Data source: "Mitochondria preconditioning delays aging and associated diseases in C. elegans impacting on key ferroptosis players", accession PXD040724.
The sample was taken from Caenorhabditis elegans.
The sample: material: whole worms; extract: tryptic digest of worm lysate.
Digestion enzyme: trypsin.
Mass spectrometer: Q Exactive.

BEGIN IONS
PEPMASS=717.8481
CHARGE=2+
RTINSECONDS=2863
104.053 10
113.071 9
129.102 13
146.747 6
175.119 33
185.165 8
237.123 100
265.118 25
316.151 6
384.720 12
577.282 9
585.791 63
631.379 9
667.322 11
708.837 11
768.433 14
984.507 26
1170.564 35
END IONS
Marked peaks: 175.119 = y(1) | 631.379 = y(5) | 768.433 = y(6) | 384.720 = y(6)++ | 984.507 = y(8) | 1170.564 = y(10) | 585.791 = y(10)++ | 667.322 = y(11)++ | 265.118 = b(2) | 577.282 = y(10)-NH3++ | 237.123 = a(2) | 708.837 = precursor-H2O++
Best match: TYGETDHTLLER
Certainty: 99%
Mods: none; Molecular formula: C61H95N17O23; Mass error: +2.1 ppm; Bond coverage: 6 of 11; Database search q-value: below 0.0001; Protein match: 4-hydroxyphenylpyruvate dioxygenase (hpd-1, Q22633); Neutral mass: 1433.682 Da